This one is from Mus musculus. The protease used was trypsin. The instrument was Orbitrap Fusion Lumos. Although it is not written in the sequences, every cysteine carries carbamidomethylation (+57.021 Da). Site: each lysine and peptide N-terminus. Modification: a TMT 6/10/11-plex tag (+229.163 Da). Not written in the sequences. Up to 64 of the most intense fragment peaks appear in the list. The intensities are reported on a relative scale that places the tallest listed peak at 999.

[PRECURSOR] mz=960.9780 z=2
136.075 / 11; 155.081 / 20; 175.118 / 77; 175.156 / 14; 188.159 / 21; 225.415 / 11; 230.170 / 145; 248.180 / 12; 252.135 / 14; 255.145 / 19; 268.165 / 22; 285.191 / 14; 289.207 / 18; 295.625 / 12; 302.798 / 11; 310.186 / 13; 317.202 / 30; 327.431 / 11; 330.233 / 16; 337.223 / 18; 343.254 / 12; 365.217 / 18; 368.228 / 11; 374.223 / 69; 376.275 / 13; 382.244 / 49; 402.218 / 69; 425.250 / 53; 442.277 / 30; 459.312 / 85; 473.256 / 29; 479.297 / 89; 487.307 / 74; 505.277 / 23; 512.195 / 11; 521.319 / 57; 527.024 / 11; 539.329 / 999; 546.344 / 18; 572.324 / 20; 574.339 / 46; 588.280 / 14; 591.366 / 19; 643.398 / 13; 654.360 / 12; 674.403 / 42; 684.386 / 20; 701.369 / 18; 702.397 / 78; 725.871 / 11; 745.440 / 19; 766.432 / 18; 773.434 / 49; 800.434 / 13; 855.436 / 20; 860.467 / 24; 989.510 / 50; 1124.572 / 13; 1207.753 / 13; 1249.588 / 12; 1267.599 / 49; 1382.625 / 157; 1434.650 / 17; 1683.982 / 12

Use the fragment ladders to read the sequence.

A precursor at m/z 960.9780 with charge 2+ means a neutral mass of 1919.941 Da.

Beginning at water plus a proton (19.018), read the y ions from the C-terminus:
y1 175.118: +156.100 = R
y ion 442.277: +267.159 = residues not identified by this step
y ion 539.329: +97.052 = P
y ion 654.360: +115.031 = D
y ion 1434.650: +780.290 = residues not identified by this step
Gap from the last y ion to MH+: 486.30 = possibly A + W, or R + T, after taking off the terminal +229.16 (order not shown)

b ladder (N-terminus first), start = proton (1.007):
b1 317.202: +316.195 = S with the terminal +229.16
b2 374.223: +57.021 = G
b3 487.307: +113.084 = L/I
b4 574.339: +87.032 = S
b5 702.397: +128.058 = Q
b6 773.434: +71.037 = A
b7 860.467: +87.033 = S
b8 989.510: +129.043 = E
b10 1267.599: +278.089 = possibly D + Y, or F + M, or M + M(+15.99) (order not shown)
b11 1382.625: +115.026 = D

Reading, N- to C-terminus: SGLSQASE[gap 278.089]DP[gap 267.159]R (unresolved stretches are given as masses). Leu and Ile weigh the same, so both are written L.

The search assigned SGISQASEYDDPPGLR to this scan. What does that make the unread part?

278.089: YD, 278.090 by calculation
267.159: PGL, 267.158 by calculation
The whole peptide comes to 1919.943 Da, against 1919.941 measured.

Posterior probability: 99%
Identified fragments:
- 136.075: imm. Y
- 155.081: int PG
- 175.118: y1
- 230.170: intact tag
- 252.135: int PPG
- 268.165: int PGL
- 289.207: a1
- 317.202: b1
- 365.217: int PPGL
- 374.223: b2
- 425.250: y4-NH3
- 442.277: y4
- 459.312: a3
- 487.307: b3
- 539.329: y5
- 546.344: a4
- 574.339: b4
- 654.360: y6
- 674.403: a5
- 684.386: b5-H2O
- 702.397: b5
- 745.440: a6
- 773.434: b6
- 860.467: b7
- 989.510: b8
- 1249.588: b10-H2O
- 1267.599: b10
- 1382.625: b11
- 1434.650: y13